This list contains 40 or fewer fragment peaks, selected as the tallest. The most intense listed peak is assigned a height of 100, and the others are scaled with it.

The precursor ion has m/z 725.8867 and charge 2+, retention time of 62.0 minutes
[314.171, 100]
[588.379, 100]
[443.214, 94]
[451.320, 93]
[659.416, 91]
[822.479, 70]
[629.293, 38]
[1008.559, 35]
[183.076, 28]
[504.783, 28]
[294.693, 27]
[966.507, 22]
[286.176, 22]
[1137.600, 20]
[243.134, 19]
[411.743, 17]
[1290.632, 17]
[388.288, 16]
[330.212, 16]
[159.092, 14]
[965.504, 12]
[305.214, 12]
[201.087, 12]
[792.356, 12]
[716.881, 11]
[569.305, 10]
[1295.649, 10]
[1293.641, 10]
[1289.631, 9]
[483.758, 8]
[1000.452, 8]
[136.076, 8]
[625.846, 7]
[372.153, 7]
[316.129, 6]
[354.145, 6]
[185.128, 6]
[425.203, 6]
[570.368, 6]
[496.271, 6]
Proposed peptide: (ac)-SALEWYAHK(tmtpro), probability 99%
Modified residues: acetylation on the N-terminus and a TMTpro tag on K9 | Molecular formula: C62[13C]7H100N14[15N]2O18 | Theoretical neutral mass: 1449.7577 Da | Taxon: Mus musculus | Observed mass: 1449.759 Da | Residues the ladder does not order: S1-A2
Marked peaks: [(136.076, "immonium Y"), (159.092, "immonium W"), (183.076, "b2-H2O"), (185.128, "internal AL"), (201.087, "b2"), (243.134, "internal LE"), (286.176, "a3"), (305.214, "intact tag"), (314.171, "b3"), (316.129, "internal EW"), (411.743, "y4++"), (425.203, "b4-H2O"), (443.214, "b4"), (451.320, "y1"), (496.271, "y5-NH3++"), (504.783, "y5++"), (569.305, "y6++"), (570.368, "y2-H2O"), (588.379, "y2"), (625.846, "y7++"), (629.293, "b5"), (659.416, "y3"), (716.881, "parent-H2O++"), (792.356, "b6"), (822.479, "y4"), (1000.452, "b8"), (1008.559, "y5"), (1137.600, "y6")]

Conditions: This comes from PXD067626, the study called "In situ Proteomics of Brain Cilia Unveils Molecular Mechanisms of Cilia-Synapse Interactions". Sample species: Mus musculus. Sample conditions: extract: streptavidin-enriched biotinylated proteins; fraction: fraction 5. Digestion of the proteins employed trypsin. Fragmentation used: HCD.